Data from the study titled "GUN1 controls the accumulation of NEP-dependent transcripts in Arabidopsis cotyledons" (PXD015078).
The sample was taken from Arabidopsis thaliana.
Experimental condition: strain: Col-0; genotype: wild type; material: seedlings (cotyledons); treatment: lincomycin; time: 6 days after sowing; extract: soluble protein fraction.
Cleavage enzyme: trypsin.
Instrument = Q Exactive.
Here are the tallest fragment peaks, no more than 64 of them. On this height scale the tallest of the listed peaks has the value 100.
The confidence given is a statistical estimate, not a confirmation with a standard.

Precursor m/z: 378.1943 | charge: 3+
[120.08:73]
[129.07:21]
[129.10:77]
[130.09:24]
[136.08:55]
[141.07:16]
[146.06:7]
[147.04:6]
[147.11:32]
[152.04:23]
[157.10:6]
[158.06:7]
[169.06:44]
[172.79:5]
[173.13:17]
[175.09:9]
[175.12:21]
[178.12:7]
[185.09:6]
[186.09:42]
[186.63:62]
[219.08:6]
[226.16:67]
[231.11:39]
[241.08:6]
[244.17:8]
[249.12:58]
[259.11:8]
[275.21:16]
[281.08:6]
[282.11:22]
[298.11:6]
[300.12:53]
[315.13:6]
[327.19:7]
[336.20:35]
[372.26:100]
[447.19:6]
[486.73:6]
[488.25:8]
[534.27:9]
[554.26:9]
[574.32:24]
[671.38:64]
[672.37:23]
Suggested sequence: GQEFPSDPKK - very high, 99%
Chemical formula: C50H77N13O17; Mass error: +4.4 ppm; Backbone bonds with an ion: 7 of 9; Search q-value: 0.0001; Residues the ladder does not order: G1-Q2, S6-D7
Marked peaks:
immonium F: 120.08
y1-H2O+: 129.10
y1-NH3+: 130.09
y1+: 147.11
b2-NH3+: 169.06
y3-NH3++: 178.12
b2+: 186.09
y3++: 186.63
int(PK): 226.16
y2+: 275.21
int(PSD-H2O): 282.11
b3-NH3+: 298.11
int(PSD): 300.12
b3+: 315.13
y6-H2O++: 327.19
y6++: 336.20
y3+: 372.26
int(FPSD): 447.19
y5+: 574.32
y6+: 671.38